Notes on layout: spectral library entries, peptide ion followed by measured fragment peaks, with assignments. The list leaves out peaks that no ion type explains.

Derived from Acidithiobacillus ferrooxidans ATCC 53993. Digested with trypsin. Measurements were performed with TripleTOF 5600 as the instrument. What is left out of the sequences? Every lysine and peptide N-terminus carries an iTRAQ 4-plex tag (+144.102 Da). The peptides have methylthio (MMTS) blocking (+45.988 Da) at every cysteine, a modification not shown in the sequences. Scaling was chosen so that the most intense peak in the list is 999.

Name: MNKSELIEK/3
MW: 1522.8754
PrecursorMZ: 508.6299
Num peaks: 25
248.153 118 a1
276.155 174 b1
291.216 999 y1
387.249 179 int. NK
390.195 115 b2
402.248 428 y2-H2O
420.258 910 y2
496.276 238 b6²⁺
533.339 592 y3
603.327 165 int. NKSE
634.392 202 a3
646.426 340 y4
662.390 113 b3
721.428 155 a4
731.407 127 b4-H2O
749.421 103 b4
844.493 91 y6-H2O
850.469 520 a5
860.462 127 b5-H2O
862.503 286 y6
878.463 851 b5
991.552 196 b6
1104.634 187 b7
1134.699 124 y7
1248.728 296 y8
Reliability: confident

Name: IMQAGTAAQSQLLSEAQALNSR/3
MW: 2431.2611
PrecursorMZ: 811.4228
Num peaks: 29
258.198 93 b1
376.189 173 y3
389.237 190 b2
489.288 254 a3
517.285 470 b3
560.306 253 y5
588.329 414 b4
645.348 305 b5
671.358 101 y6-NH3
688.366 267 y6
728.378 769 b6-H2O
746.389 523 b6
759.395 463 y7
799.418 197 y15-H2O²⁺
799.429 405 b7-H2O
817.432 433 b7
870.445 187 b8-H2O
888.453 754 y8
888.469 100 b8
957.465 195 y9-H2O
975.473 999 y9
1016.512 163 b9
1071.543 140 y10-NH3
1085.540 174 b10-H2O
1088.557 738 y10
1201.625 386 y11
1231.624 105 b11
1329.715 114 y12
1416.744 194 y13
Reliability: confident

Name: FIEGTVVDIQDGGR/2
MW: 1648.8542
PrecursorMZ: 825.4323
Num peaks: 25
264.187 147 a1
289.163 701 y3
292.179 560 b1
404.185 93 y4
405.266 312 b2
515.220 94 y5-NH3
532.256 118 y5
534.300 338 b3
591.321 180 b4
645.331 967 y6
674.372 316 b5-H2O
692.372 205 b5
760.354 290 y7
773.420 129 b6-H2O
791.428 107 b6
816.418 171 parent-H2O²⁺
859.414 301 y8
958.489 320 y9
1005.530 219 b8
1059.556 222 y10
1116.554 838 y11
1228.590 137 y12-NH3
1245.606 866 y12
1358.672 676 y13
1649.855 999 parent
Reliability: confident